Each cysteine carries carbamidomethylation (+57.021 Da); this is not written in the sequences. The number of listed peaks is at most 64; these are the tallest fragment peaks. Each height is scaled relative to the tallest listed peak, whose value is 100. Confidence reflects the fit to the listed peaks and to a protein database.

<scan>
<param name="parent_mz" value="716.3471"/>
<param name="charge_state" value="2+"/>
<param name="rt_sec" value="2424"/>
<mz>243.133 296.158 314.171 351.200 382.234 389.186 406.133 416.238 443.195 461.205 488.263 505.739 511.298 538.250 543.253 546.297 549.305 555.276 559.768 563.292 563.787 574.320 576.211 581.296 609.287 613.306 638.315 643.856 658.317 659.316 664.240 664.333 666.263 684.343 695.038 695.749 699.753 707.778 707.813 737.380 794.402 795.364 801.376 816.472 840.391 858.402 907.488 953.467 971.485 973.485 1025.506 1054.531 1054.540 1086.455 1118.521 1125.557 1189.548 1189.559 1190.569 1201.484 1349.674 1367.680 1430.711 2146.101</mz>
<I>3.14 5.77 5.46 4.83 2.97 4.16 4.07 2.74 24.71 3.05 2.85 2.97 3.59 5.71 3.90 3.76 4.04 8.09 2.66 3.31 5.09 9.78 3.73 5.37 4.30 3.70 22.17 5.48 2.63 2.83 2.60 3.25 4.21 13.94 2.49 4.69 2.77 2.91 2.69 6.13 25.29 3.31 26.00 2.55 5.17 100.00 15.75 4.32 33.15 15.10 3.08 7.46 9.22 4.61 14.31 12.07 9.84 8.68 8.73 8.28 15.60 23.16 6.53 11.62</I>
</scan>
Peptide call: ELAM(+15.99)LGYGTM(+15.99)VSK
How sure: tentative, 50%
Could also be: EIAM(+15.99)LGYGTM(+15.99)VSK, tentative, 50%
Observed mass: 1430.680 Da
Assigned peaks (first sequence): y8 = 858.402, y9 = 971.485, y7 = 801.376, y8-CH4SO = 794.402, b4-H2O = 443.195, y6 = 638.315, y9-CH4SO = 907.488, y10 = 1118.521, precursor-CH4SO²⁺ = 684.343, y11-CH4SO = 1125.557, y6-CH4SO = 574.320, y11 iso1 = 1190.569, y11 = 1189.559, y7-CH4SO = 737.380, b3-H2O = 296.158, b3 = 314.171, y5 = 581.296, y8-H2O = 840.391, y9-H2O = 953.467, internal AM(+15.99)LG = 389.186, b6-H2O = 613.306, b2 = 243.133, b4 = 461.205, y10²⁺ = 559.768

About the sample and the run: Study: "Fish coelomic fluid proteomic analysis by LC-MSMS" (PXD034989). Proteolysis was carried out with trypsin. Instrument: timsTOF Pro.